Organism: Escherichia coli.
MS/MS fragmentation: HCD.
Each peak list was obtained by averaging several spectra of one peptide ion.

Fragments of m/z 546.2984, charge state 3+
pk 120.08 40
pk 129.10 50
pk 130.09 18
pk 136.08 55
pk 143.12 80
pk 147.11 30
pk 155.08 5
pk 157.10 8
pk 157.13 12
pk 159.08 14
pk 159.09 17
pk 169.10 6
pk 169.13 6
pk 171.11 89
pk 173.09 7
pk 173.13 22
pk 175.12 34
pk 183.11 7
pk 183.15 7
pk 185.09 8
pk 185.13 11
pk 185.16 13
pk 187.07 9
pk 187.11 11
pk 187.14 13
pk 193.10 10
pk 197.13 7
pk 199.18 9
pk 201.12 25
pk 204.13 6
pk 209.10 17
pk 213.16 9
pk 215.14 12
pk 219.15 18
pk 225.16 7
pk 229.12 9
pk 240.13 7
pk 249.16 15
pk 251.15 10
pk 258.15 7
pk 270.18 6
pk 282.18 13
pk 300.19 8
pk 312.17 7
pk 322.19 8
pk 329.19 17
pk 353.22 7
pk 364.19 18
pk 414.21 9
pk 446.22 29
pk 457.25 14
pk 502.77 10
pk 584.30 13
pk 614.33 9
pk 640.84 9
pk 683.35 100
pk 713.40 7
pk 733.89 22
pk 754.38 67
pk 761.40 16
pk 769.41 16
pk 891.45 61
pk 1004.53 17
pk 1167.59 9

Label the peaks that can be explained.
y1+ +R: 175.12
y3+ +PG: 329.19
y4+ +Q: 457.25
y6+ +PE: 683.35
y7+ +A: 754.38
y8+ +H: 891.45
y8++: 446.22
y9+ +L: 1004.53
y9++: 502.77
y10+ +Y: 1167.59
y10++: 584.30
y11++ +L: 640.84
y13++ +VS: 733.89
y14++ +A: 769.41
b2+ +VA: 171.11
b3+ +V: 270.18
y3-NH3+: 312.17
a2+: 143.12
internal-PG: 155.08
internal-AP: 169.10
internal-SL-CO: 173.13
internal-SL-H2O: 183.11
internal-VS: 187.11
internal-SL: 201.12
internal-HA: 209.10
internal-AVS-H2O: 240.13
internal-LH: 251.15
internal-AVS: 258.15
internal-VSL-H2O: 282.18
internal-VSL: 300.19
internal-LHA: 322.19
internal-SLY: 364.19
internal-YLH: 414.21
imm Y: 136.08

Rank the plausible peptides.
1) VAVSLYLHAPEQPGR - 99%

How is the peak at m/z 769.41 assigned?
That peak, m/z 769.41, is y14++: the last 14 residues (AVSLYLHAPEQPGR), charge 2+.